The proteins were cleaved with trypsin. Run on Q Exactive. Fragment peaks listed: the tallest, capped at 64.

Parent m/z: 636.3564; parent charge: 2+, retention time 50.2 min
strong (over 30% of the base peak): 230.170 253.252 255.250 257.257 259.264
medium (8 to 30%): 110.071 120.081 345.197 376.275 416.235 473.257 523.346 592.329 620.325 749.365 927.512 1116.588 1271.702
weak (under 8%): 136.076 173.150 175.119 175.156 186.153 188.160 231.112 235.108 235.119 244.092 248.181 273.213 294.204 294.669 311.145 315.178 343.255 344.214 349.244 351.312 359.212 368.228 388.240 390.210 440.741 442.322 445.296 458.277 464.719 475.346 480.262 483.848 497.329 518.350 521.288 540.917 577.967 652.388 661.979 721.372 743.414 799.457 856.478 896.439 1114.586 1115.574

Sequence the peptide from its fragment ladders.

Given a precursor m/z of 636.3564 and a charge of 2+, the neutral mass equals 1270.698 Da.

y-ion series, C-terminus onward, starting at 19.018 (water plus a proton):
y1 376.275: +357.257 = K(+229.16)
y2 523.346: +147.071 = F
y3 652.388: +129.042 = E
y4 799.457: +147.069 = F
y5 856.478: +57.021 = G
y6 927.512: +71.034 = A
Subtract the last y ion from the whole peptide (MH+): 344.19 = D with the terminal +229.16

The b ions, taken from the N-terminus, build up from a proton (1.007):
b1 345.197: +344.190 = D with the terminal +229.16
b2 416.235: +71.038 = A
b3 473.257: +57.022 = G
b4 620.325: +147.068 = F
b5 749.365: +129.040 = E
b6 896.439: +147.074 = F
Between the last b ion and the whole peptide (MH+ - H2O): 357.26 = K(+229.16)

[TMT6plex]-DAGFEFK[TMT6plex] is the matched peptide, and its calculated mass is 1270.696 Da.

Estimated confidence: very high, 99%
What each peak is: whole tag at 230.170; parent at 1271.702; b1 at 345.197; y1 at 376.275; b5 at 749.365; imm F at 120.081; y2 at 523.346; b3 at 473.257; y6 at 927.512; b4 at 620.325; b2 at 416.235; a4 at 592.329; a2 at 388.240; a5 at 721.372; y5 at 856.478; y3 at 652.388; b6 at 896.439; y4 at 799.457